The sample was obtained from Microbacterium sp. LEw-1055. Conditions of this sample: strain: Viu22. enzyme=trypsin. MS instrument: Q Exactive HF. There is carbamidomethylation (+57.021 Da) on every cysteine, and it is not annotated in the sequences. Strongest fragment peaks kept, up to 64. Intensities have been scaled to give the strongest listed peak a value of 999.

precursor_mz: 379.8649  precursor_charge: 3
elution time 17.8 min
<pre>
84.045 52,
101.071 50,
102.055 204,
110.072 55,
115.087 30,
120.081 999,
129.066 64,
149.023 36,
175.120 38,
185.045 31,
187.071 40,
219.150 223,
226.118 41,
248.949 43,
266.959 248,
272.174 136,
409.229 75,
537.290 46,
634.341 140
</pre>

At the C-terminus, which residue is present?
R (arginine).

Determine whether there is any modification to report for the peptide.
The answer is no.

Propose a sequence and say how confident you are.
FVAGEPQHPR
Assignment confidence: almost certain, 99%

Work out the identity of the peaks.
84.045 (immonium E-H2O) | 101.071 (immonium Q) | 102.055 (immonium E) | 110.072 (immonium H) | 120.081 (immonium F) | 129.066 (AG internal) | 175.120 (y1) | 187.071 (GE internal) | 219.150 (a2) | 226.118 (PQ internal) | 272.174 (y2) | 409.229 (y3) | 537.290 (y4) | 634.341 (y5)

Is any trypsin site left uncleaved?
Count: 0.

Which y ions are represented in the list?
y1, y2, y3, y4 and y5.

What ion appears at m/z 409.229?
Ion y3 is the peak at m/z 409.229: the last 3 residues (HPR), charge 1+.